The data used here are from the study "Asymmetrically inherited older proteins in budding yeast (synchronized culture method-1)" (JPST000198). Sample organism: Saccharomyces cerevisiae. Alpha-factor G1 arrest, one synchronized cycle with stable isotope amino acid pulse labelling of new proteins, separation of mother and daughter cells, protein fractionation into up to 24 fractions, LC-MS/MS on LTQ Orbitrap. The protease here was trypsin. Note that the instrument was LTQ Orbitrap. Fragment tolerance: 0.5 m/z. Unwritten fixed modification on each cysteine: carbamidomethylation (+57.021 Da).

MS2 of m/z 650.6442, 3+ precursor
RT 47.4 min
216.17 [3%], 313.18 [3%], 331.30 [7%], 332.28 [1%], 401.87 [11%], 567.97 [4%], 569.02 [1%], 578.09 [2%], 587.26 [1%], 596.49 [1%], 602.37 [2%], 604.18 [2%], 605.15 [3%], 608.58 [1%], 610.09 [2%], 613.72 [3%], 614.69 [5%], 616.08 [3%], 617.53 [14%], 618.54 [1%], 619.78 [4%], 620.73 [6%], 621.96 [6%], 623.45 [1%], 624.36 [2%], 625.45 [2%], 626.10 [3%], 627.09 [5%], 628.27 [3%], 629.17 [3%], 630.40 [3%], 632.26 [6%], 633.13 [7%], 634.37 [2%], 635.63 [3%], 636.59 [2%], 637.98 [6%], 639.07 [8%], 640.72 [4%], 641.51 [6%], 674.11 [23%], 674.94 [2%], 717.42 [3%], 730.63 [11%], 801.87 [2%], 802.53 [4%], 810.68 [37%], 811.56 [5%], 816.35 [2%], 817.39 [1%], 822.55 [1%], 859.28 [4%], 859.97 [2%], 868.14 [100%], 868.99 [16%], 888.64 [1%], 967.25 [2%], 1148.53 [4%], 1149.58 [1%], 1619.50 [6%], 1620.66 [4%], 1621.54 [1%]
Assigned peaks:
y6 802.53
y6(2+) 401.87
y9(2+) 567.97
y10(2+) 617.53
y11(2+) 674.11
y12(2+) 730.63
y14(2+) 868.14
y15(3+) 621.96
b2 216.17
b5 604.18
b6 717.42
b10 1148.53
b11(2+) 624.36
y13(2+) or b14(2+) 810.68
b10+i 1149.58
Assignment: SKDCIIVCGDVEQDRR
How sure: 99%
Calculated mass: 1948.9095 Da
Precursor mass error: +0.7 ppm
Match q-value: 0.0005
Protein match: 3',5'-cyclic-nucleotide phosphodiesterase 1 (PDE1, P22434)
Organism: Saccharomyces cerevisiae
Measured neutral mass: 1948.911 Da
Order taken from the database: D3-C4, C8-D10, E12-R16